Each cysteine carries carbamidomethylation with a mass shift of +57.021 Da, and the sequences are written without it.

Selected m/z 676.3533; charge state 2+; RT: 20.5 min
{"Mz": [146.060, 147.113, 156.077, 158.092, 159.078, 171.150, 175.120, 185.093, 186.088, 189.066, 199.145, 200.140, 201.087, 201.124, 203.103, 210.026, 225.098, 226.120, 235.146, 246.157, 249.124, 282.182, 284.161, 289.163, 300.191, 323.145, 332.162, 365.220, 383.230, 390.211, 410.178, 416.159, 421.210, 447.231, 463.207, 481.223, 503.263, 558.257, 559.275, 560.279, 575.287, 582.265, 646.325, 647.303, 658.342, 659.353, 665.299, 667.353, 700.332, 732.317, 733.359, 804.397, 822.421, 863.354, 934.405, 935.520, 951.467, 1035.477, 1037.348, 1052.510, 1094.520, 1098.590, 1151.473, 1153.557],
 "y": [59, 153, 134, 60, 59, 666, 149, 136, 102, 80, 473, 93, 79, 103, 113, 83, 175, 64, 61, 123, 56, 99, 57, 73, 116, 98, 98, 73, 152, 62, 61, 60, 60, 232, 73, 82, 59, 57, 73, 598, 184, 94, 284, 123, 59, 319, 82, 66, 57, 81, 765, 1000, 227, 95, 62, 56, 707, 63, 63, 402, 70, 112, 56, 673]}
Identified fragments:
  158.092 y1-NH3
  159.078 int. AS
  171.150 a2
  175.120 y1
  185.093 int. TT-H2O
  186.088 int. QG
  199.145 b2
  201.124 int. VT
  203.103 int. TT
  249.124 int. TF
  282.182 b3-H2O
  289.163 y3
  300.191 b3
  383.230 b4-H2O
  390.211 y4
  421.210 int. TTFA
  447.231 y5
  558.257 y6-NH3
  575.287 y6
  646.325 y7
  667.353 p-H2O²⁺
  733.359 y8
  804.397 y9
  951.467 y10
  1035.477 y11-NH3
  1052.510 y11
  1153.557 y12
First choice: VVTTFASAQGTGGR
P(correct): 99%
Next best: nothing close
Modifications: none
Formula: C57H94N18O20
Theoretical neutral mass: 1350.6892 Da
Precursor error: +2.1 ppm
Share of listed intensity explained: 63%
Backbone bonds with an ion: 11 of 13
Precursor neutral mass: 1350.692 Da
Stretches of unproven order: none

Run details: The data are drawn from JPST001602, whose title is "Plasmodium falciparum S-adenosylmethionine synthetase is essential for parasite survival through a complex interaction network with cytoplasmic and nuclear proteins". Sample conditions: organism: Plasmodium falciparum; strain: NF54; extract: streptavidin pull-down of biotinylated proteins; method: nanoLC-MS/MS Orbitrap Exploris 480 DDA positive mode. The protease here was trypsin. Fragmentation type: HCD.